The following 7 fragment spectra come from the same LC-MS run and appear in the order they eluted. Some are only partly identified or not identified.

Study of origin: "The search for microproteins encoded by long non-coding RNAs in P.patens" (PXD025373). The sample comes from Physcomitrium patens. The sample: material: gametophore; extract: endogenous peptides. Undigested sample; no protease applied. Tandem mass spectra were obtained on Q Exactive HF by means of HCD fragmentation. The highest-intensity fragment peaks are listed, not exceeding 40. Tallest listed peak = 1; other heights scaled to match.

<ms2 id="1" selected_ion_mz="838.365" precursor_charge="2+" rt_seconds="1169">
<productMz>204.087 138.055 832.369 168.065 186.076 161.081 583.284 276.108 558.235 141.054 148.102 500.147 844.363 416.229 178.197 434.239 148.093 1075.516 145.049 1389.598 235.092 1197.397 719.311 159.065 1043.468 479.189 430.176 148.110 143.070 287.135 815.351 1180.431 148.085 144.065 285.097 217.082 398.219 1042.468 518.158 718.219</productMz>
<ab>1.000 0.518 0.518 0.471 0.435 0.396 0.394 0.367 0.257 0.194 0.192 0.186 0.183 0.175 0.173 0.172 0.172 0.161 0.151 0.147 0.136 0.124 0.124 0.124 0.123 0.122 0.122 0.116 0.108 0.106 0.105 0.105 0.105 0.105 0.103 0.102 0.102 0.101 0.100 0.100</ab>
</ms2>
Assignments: 235.092 is y2 +TD, 832.369 is y8, 1389.598 is y13, 287.135 is b3 +SAQ, 844.363 is b8, 1042.468 is b10 +PT, 217.082 is y2-H2O, 1043.468 is b10 iso1
Peptide call: SAQPGM[Oxidation]QQPTGLDNTD (0.90)
Calculated monoisotopic mass: 1674.7155 Da
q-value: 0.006

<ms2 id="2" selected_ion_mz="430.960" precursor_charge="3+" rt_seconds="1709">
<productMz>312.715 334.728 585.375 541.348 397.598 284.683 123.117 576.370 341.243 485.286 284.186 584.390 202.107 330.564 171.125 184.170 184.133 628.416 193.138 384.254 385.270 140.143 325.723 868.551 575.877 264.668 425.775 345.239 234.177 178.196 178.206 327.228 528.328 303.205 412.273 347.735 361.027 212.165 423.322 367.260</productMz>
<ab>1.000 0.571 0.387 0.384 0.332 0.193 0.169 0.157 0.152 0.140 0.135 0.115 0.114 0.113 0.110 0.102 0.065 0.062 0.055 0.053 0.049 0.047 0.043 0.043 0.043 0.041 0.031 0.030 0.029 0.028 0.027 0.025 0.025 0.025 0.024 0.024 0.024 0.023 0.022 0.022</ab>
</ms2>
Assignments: nothing assigned
Peptide call: no reliable match

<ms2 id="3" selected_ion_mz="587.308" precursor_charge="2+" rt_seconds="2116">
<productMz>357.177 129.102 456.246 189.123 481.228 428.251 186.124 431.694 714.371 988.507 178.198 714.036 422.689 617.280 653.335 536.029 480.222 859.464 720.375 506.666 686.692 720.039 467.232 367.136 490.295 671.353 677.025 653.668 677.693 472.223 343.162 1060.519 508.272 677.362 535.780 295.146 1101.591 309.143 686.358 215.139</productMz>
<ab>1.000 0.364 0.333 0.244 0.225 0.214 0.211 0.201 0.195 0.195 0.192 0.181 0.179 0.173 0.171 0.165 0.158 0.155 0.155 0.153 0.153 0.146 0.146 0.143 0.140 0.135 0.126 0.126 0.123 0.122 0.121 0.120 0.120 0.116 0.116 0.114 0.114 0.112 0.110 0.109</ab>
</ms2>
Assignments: nothing assigned
Peptide call: none found

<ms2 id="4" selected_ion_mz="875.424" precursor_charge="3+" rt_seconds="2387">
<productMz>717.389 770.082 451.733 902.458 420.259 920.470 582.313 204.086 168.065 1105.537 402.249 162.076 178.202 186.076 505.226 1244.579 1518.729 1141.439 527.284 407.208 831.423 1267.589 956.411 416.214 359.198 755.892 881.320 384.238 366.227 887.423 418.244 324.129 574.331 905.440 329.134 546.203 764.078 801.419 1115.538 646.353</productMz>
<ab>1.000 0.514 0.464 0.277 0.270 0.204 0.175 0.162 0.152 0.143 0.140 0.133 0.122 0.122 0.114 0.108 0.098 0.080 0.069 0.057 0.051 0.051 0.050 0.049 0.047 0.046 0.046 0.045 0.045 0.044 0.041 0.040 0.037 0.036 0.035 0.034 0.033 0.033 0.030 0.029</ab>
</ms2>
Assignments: nothing assigned
Peptide call: no peptide assigned

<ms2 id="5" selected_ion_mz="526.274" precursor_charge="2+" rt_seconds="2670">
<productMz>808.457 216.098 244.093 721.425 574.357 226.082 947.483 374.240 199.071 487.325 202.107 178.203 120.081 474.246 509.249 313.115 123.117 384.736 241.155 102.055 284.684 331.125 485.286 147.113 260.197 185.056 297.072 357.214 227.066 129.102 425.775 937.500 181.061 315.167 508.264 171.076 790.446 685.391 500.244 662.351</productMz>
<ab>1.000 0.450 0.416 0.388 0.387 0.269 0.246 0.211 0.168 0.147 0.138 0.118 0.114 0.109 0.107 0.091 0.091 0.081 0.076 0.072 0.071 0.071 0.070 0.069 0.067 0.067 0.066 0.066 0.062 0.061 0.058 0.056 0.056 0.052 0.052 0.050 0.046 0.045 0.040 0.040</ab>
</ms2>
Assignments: 147.113 is y1 +K, 260.197 is y2 +L, 374.240 is y3 +N, 487.325 is y4 +I, 574.357 is y5 +S, 721.425 is y6 +F, 808.457 is y7 +S, 937.500 is y8 +E, 244.093 is b2 +NE, 331.125 is b3 +S, 129.102 is y1-H2O, 357.214 is y3-NH3, 790.446 is y7-H2O, 226.082 is b2-H2O, 227.066 is b2-NH3, 313.115 is b3-H2O, 216.098 is a2, 315.167 is internal SIN, 102.055 is imm E, 120.081 is imm F
Peptide call: NESFSINLK (0.99)
Calculated monoisotopic mass: 1050.5346 Da
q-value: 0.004

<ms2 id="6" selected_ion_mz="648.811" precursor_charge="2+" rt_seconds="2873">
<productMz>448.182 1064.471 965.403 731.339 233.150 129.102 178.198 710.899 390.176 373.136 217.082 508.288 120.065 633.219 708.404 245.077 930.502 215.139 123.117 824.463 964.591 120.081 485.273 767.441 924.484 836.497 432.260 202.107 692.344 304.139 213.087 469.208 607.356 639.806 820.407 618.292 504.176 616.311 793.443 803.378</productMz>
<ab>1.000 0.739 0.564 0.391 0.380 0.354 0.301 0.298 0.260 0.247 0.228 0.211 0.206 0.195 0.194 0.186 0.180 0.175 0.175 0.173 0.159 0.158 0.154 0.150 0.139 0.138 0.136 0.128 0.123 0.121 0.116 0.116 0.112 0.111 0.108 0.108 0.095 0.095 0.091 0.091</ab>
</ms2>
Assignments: 120.065 is y1 +T, 233.150 is y2 +L, 793.443 is y7, 924.484 is y8 +M, 245.077 is b2 +DE, 373.136 is b3 +Q, 504.176 is b4 +M, 633.219 is b5 +E, 965.403 is b8 +KGF, 1064.471 is b9 +V, 215.139 is y2-H2O, 217.082 is a2, 639.806 is precursor-H2O 2+, 432.260 is internal KGFV, 120.081 is imm F
Peptide call: DEQMEKGFVLT (0.99)
Calculated monoisotopic mass: 1295.6068 Da
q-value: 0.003

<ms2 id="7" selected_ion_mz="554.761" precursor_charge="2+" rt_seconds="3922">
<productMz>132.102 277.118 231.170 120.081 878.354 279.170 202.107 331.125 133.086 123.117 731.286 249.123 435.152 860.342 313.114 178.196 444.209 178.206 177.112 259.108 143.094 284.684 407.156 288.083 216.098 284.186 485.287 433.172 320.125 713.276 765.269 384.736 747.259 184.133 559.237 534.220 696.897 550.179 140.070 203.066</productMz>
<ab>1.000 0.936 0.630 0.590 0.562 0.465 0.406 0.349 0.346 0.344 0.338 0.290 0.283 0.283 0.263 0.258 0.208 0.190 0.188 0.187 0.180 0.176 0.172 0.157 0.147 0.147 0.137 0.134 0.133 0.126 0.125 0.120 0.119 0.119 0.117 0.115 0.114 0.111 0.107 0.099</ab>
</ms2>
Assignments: 132.102 is y1 +L, 231.170 is y2 +V, 203.066 is b2 +DS, 331.125 is b3 +Q, 444.209 is b4 +I, 559.237 is b5 +D, 731.286 is b7 +DG, 878.354 is b8 +F, 313.114 is b3-H2O, 713.276 is b7-H2O, 860.342 is b8-H2O, 216.098 is internal SQ, 288.083 is internal DDG, 320.125 is internal DGF, 435.152 is internal DDGF, 120.081 is imm F
Peptide call: DSQIDDGFVL (0.99)
Calculated monoisotopic mass: 1107.5084 Da
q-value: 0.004